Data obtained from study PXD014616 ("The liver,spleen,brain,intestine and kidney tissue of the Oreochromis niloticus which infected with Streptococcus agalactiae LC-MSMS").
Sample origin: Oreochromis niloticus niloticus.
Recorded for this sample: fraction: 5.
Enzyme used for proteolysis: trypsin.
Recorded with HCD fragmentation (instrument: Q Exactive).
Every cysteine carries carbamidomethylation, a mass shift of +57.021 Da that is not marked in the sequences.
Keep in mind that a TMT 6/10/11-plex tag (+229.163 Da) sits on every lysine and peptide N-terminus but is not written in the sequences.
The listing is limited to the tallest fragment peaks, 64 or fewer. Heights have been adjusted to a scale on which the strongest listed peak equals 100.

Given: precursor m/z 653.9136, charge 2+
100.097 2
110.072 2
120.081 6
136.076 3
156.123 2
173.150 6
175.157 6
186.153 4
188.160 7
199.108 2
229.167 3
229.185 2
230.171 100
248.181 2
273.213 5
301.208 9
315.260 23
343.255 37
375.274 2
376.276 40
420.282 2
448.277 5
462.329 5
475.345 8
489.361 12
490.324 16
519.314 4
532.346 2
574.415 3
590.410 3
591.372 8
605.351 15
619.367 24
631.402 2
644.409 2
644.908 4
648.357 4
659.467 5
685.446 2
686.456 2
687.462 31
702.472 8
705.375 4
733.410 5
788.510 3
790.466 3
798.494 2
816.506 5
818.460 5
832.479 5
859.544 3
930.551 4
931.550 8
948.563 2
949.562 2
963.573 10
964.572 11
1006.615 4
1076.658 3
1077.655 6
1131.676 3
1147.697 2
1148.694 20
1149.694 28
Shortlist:
- AFAEGILK [99%]
PTMs: only the fixed ones | Precursor error: +4.9 ppm | Share of listed intensity explained: 40% | From protein: Zgc:64106 (zgc:64106, I3KX48) | Location: 111-118
Peak labels:
100.097 2 none
110.072 2 none
120.081 6 imm F
136.076 3 none
156.123 2 none
173.150 6 none
175.157 6 none
186.153 4 none
188.160 7 none
199.108 2 none
229.167 3 none
229.185 2 none
230.171 100 whole tag
248.181 2 none
273.213 5 a1
301.208 9 b1
315.260 23 none
343.255 37 none
375.274 2 none
376.276 40 y1
420.282 2 a2
448.277 5 b2
462.329 5 none
475.345 8 none
489.361 12 y2
490.324 16 none
519.314 4 b3
532.346 2 none
574.415 3 none
590.410 3 none
591.372 8 none
605.351 15 none
619.367 24 none
631.402 2 none
644.409 2 none
644.908 4 precursor-H2O^2+
648.357 4 b4
659.467 5 y4
685.446 2 none
686.456 2 none
687.462 31 none
702.472 8 none
705.375 4 b5
733.410 5 none
788.510 3 y5
790.466 3 a6
798.494 2 none
816.506 5 none
818.460 5 b6
832.479 5 none
859.544 3 y6
930.551 4 none
931.550 8 b7
948.563 2 none
949.562 2 none
963.573 10 none
964.572 11 none
1006.615 4 y7
1076.658 3 none
1077.655 6 none
1131.676 3 none
1147.697 2 none
1148.694 20 none
1149.694 28 none
Looks chimeric with: LFEPTIK, charge 2, m/z 653.41; its peaks: b2 (490.324); y3 (590.410); b3 (619.367); y4 (687.462); y5 (816.506); b6 (930.551); y6 (963.573)